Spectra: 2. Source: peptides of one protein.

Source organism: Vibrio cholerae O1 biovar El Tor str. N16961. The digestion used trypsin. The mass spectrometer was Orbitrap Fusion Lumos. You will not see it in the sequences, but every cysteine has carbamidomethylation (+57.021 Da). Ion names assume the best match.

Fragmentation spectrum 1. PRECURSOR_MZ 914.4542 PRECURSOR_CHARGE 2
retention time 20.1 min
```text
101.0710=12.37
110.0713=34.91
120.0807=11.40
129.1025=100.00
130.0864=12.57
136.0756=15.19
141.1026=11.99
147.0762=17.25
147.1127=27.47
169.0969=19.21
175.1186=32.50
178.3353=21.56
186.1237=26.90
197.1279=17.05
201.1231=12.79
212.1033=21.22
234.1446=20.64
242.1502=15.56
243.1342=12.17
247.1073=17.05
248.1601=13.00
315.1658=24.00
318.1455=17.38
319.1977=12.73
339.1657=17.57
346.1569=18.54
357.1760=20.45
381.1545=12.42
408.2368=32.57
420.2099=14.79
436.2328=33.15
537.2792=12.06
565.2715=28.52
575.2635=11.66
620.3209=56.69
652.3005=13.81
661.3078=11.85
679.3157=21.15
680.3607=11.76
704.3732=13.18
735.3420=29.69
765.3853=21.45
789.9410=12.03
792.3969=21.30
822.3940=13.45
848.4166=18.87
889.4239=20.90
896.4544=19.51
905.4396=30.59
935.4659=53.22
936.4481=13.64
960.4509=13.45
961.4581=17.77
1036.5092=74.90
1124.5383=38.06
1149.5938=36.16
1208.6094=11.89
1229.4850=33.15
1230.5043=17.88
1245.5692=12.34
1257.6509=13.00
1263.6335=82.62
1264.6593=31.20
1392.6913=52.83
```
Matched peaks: y1 +R 175.1186, y5 620.3209, y6 +D 735.3420, y7 +I 848.4166, y8 +S 935.4659, y9 +T 1036.5092, y10 +L 1149.5938, y11 +N 1263.6335, y12 +E 1392.6913, y13^2+ +H 765.3853, y15^2+ +GG 822.3940, b3 +ALG 242.1502, b5 +GH 436.2328, b6 +E 565.2715, b7 +N 679.3157, b8 +L 792.3969, b12 1208.6094, b7-H2O 661.3078, a5 408.2368, a6 537.2792, prec-H2O^2+ 905.4396, SI internal 201.1231, ENL-H2O internal 339.1657, ENL internal 357.1760, HEN internal 381.1545, imm H 110.0713
Peptide call: ALGGHENLTSIDACITR [almost certain]

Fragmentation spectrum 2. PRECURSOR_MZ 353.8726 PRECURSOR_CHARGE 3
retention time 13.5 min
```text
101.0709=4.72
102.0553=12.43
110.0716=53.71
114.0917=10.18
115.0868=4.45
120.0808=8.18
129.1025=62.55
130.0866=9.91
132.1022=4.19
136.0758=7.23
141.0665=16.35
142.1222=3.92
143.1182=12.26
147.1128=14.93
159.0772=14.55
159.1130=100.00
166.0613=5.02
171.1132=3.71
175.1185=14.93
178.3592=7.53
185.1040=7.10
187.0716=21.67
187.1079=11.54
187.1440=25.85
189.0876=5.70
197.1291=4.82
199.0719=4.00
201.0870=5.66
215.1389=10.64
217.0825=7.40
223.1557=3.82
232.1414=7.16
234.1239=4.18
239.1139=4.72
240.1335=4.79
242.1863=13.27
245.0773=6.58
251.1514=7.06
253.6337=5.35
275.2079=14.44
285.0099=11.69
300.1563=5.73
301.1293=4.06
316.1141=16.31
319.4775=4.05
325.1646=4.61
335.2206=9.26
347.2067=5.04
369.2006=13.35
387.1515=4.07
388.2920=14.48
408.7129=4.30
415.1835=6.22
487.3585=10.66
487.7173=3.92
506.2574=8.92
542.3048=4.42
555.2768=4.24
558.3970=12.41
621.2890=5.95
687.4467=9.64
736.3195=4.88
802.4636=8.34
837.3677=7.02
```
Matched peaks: y1 +K 147.1128, y2 +K 275.2079, y3 +L 388.2920, y4 +V 487.3585, y5 +A 558.3970, y6 +E 687.4467, y7 +D 802.4636, b2 +SV 187.1079, y1-H2O 129.1025, y1-NH3 130.0866, y6-H2O^2+ 335.2206, b3-H2O 240.1335, a2 159.1130, EAV internal 300.1563, ADE internal 316.1141, ADEA internal 387.1515, VADE internal 415.1835, imm E 102.0553
Peptide call: SVADEAVLKK [almost certain]

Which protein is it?
PTS system, N-acetylglucosamine-specific IIABC component (VC_0995, Q9KTA8).

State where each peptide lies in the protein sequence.
ALGGHENLTSIDACITR (445-461), SVADEAVLKK (470-479).

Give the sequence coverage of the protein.
The peptides cover 27 of the 523 residues, i.e. 5%.